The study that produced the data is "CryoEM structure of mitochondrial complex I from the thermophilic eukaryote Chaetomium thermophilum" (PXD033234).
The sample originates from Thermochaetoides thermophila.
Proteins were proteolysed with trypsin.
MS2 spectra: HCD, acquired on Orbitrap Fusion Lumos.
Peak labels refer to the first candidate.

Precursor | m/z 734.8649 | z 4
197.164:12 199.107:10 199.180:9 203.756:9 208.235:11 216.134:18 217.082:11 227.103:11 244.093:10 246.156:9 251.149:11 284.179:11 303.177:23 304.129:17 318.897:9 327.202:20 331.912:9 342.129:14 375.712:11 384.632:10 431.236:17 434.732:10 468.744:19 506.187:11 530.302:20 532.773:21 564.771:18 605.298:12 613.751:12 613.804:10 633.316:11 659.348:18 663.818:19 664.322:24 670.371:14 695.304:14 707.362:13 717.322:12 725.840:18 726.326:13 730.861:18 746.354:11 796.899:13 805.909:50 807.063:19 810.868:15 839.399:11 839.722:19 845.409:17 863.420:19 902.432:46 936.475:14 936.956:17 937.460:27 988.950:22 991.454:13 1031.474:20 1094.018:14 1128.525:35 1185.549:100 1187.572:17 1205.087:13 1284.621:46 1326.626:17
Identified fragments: 246.16 y2 | 303.18 y3 | 431.24 y4 | 530.30 y5 | 659.35 y6 | 845.41 y8 | 902.43 y9 | 1031.47 y10 | 1128.53 y11 | 564.77 y11^2+ | 1185.55 y12 | 1284.62 y13 | 805.91 y16^2+ | 863.42 y17^2+ | 936.96 y18^2+ | 1094.02 y21^2+ | 375.71 b6^2+ | 936.48 b8 | 468.74 b8^2+ | 532.77 b9^2+ | 1326.63 b11 | 663.82 b11^2+ | 796.90 y16-H2O^2+ | 199.11 internal PT | 227.10 internal PE | 244.09 internal DQ | 327.20 internal PTK | 506.19 internal DQFD | 664.32 b11^2+ iso1 | 937.46 y18^2+ iso1
Candidate: KLLEEHADQFDPTKVGPEGGEEVQGAR
Estimated confidence: near certain
Also possible: none close
Calculated mass: 2935.4312 Da; Precursor error: -0.2 ppm; Matched intensity: 61%; Cleavages seen: 16 of 26; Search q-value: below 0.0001; Protein match: NADH-ubiquinone oxidoreductase-like protein (CTHT_0029890, G0S8H4); Protein positions: 101-127; Stretches of unproven order: K1-H6, A7-D8, P12-K14, G20-E21, A26-R27